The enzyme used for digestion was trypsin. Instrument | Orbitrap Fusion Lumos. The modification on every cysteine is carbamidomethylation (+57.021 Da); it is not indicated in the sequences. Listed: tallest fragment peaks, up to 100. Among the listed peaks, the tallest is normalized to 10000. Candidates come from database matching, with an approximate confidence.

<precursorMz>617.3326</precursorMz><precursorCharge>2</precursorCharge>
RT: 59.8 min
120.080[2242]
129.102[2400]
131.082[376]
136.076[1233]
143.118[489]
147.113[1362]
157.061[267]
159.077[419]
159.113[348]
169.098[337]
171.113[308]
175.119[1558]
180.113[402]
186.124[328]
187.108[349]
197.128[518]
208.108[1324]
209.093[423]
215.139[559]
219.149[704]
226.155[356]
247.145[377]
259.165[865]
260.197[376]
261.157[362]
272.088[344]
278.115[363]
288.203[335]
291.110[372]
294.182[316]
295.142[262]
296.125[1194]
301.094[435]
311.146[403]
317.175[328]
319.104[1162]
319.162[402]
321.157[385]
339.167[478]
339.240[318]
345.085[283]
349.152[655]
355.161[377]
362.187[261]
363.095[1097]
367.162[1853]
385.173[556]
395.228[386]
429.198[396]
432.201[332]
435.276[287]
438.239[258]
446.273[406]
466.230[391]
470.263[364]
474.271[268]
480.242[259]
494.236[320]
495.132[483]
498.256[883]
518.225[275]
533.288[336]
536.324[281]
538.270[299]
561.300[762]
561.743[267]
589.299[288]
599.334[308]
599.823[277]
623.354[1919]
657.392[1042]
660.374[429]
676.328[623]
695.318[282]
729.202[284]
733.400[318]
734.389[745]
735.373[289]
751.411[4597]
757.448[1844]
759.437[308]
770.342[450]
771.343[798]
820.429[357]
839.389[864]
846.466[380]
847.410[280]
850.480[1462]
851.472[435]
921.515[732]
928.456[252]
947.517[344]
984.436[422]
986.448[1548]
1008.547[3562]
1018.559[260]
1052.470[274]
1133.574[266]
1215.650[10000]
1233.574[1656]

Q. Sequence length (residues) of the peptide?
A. The peptide has 11 residues.

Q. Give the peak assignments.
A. imm F = 120.080; y1 = 175.119; b2-H2O = 208.108; b2-NH3 = 209.093; y2 = 288.203; b3-H2O = 295.142; b3-NH3 = 296.125; b4-NH3 = 367.162; y3 = 435.276; b5-NH3 = 466.230; y4 = 536.324; y5 = 623.354; y6-H2O = 733.400; y6-NH3 = 734.389; y6 = 751.411; y7 = 850.480; y8 = 921.515; b9-H2O = 928.456; y9 = 1008.547

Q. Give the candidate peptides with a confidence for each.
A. QPSAVQSTFLR
Est. probability: 0.99
Alternative assignments: nothing close
Likely interfering peptide: SCDVDMETFK/2 at m/z 616.25, with y1 = 147.113; y2 = 294.182; b3 = 363.095; y3 = 395.228; y6 = 770.342; y8 = 984.436